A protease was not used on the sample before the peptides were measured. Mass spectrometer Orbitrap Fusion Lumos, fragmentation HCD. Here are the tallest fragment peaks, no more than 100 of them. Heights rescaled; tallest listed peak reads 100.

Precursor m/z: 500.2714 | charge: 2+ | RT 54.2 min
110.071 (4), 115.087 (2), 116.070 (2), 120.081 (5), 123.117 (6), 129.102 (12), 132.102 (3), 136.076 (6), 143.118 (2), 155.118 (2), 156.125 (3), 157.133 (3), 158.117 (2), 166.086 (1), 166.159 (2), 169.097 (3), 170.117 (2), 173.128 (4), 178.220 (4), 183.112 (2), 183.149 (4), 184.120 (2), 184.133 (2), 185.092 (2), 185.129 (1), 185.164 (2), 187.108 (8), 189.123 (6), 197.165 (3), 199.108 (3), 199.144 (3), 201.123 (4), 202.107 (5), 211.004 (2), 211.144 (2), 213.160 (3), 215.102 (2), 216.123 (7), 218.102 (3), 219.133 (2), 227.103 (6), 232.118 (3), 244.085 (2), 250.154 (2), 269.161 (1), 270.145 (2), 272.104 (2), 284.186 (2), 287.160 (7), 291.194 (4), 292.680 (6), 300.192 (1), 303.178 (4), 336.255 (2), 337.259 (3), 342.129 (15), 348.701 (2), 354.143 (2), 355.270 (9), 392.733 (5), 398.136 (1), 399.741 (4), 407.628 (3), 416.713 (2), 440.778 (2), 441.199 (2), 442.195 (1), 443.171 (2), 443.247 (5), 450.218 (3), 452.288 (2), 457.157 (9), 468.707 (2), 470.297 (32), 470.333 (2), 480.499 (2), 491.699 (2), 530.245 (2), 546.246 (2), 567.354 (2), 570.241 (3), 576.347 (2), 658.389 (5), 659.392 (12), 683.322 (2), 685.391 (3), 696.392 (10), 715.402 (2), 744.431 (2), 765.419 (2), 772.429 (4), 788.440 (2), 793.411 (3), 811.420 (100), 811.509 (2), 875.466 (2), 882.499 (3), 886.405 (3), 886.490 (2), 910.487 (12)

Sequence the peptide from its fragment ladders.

Precursor: m/z 500.2714; charge: 2+; neutral mass: 998.528 Da.

Series: b; read from: N-terminus; start: a proton (1.007):
b? 355.270: +354.263 = a gap of unknown composition
b? 470.297: +115.027 = D
b? 567.354: +97.057 = P
b? 696.392: +129.038 = E
b? 811.420: +115.028 = D
b? 910.487: +99.067 = V
The last b ion falls 71.04 short of MH+ minus water, which corresponds to A

These steps get as far as [354.263]DPEDVA, leaving the gaps open.

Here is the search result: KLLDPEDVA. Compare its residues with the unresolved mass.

- KLL: calculated 354.263, observed 354.263
The whole peptide comes to 998.528 Da, against 998.528 measured.

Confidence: confident
Fragment annotation: 811.420: b7, 470.297: b4, 342.129: internal-DPE, 910.487: b8, 696.392: b6, 457.157: internal-DPED, 355.270: b3, 189.123: y2, 793.411: b7-H2O, 337.259: b3-H2O, 530.245: y5, 452.288: b4-H2O, 567.354: b5, 348.701: b6^2, 441.199: internal-PEDV